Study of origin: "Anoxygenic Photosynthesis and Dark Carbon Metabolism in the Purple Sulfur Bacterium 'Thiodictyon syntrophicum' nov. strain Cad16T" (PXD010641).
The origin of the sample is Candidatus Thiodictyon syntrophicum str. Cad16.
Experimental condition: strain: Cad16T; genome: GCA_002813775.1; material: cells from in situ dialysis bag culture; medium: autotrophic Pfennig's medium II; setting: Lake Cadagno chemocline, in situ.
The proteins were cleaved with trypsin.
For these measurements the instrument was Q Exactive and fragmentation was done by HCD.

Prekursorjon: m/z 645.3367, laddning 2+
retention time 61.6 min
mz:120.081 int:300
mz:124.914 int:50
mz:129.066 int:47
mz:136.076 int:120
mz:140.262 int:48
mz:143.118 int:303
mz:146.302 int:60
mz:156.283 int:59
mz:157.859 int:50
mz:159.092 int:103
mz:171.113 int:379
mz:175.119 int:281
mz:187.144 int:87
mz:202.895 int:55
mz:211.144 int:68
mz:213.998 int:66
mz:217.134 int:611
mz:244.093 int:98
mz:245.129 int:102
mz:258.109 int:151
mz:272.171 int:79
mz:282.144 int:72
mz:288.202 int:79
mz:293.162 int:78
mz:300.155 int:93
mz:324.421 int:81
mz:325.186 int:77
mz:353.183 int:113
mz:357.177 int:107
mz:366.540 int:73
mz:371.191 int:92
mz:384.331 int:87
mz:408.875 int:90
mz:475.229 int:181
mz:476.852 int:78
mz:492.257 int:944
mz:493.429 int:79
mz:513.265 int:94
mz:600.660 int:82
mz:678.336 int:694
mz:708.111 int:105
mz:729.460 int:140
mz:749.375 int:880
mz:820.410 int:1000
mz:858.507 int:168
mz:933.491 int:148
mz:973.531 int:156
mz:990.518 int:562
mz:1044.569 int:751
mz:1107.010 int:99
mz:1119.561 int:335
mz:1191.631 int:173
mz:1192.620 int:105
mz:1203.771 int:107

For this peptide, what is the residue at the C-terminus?
That is arginine (R).

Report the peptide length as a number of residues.
Residue count: 12.

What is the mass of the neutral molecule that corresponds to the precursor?
1288.659 Da, found by subtracting 1.00728 from the m/z and multiplying the difference by 2.

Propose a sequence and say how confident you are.
VAEGLAAWPGYR
P(correct): 99%
Also possible: none

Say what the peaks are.
immonium Y (136.076), a2 (143.118), immonium W (159.092), b2 (171.113), y1 (175.119), AEG internal (258.109), b3-18 (282.144), b3 (300.155), b4 (357.177), AEGL internal (371.191), y4-17 (475.229), y4 (492.257), y5 (678.336), y6 (749.375), y7 (820.410), y8 (933.491), y9 (990.518), y10 (1119.561)

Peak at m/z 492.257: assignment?
The annotation at m/z 492.257 is y4, which stands for the last 4 residues (PGYR), charge 1+.